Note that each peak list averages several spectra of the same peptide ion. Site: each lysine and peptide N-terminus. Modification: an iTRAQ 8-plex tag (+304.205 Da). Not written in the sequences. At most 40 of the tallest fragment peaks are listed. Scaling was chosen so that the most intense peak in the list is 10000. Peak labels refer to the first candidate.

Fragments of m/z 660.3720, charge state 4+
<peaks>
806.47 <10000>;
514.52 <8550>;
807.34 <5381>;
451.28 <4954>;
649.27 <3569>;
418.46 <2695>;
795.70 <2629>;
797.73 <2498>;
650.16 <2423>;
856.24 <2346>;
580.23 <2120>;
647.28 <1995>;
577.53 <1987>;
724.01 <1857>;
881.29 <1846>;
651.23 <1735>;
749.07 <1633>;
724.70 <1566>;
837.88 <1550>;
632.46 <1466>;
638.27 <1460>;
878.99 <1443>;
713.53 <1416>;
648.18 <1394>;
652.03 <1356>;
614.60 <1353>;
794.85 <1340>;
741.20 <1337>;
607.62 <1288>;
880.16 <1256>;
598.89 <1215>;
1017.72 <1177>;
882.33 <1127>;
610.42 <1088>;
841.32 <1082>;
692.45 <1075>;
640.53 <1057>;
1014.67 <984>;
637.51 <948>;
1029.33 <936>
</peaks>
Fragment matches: 451.28 is y1+, 649.27 is y9++, 713.53 is y10++, 749.07 is y11++, 806.47 is y12++, 856.24 is y13++, 638.27 is y15+++, 418.46 is b1+, 614.60 is b3+, 514.52 is b7++, 607.62 is b9++
Peptide candidates:
1. IPVISNVDAQPHADPDTIK | 99%
Molecular formula: C103[13C]14H192N30[15N]2O36
Matched intensity: 45%

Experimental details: The specimen is from Arabidopsis thaliana. The spectra were recorded with CID fragmentation. Expect fragment mass errors of up to 0.5 m/z.